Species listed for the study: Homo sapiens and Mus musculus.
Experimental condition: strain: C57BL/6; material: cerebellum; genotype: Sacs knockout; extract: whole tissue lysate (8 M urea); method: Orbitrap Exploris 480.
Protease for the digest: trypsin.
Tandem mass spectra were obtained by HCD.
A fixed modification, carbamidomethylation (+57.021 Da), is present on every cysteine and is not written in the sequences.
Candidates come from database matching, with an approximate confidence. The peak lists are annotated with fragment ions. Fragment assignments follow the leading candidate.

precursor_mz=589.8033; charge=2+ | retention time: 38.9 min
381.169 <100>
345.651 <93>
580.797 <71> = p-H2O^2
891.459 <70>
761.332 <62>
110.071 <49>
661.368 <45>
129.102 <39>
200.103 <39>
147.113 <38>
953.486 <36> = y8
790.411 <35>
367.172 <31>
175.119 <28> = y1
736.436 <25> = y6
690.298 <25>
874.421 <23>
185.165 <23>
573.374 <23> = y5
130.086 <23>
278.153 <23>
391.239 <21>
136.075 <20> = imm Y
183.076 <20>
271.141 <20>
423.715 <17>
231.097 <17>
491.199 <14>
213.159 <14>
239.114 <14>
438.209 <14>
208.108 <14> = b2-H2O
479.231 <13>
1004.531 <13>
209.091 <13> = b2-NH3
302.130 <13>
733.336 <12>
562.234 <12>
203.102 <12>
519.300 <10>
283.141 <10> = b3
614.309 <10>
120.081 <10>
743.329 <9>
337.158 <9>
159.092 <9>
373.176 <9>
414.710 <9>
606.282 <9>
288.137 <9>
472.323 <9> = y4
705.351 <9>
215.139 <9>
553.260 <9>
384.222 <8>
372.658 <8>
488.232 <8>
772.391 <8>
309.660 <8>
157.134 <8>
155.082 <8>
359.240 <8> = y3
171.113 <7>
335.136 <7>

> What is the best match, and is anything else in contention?
QPGCYTLALR 0.99

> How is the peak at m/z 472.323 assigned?
m/z 472.323 is identified as y4, representing the last 4 residues (LALR), charge 1+.

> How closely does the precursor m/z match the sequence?
Against the calculated m/z of 589.8030, the error is +0.6 ppm.

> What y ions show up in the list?
y1, y3, y4, y5, y6 and y8.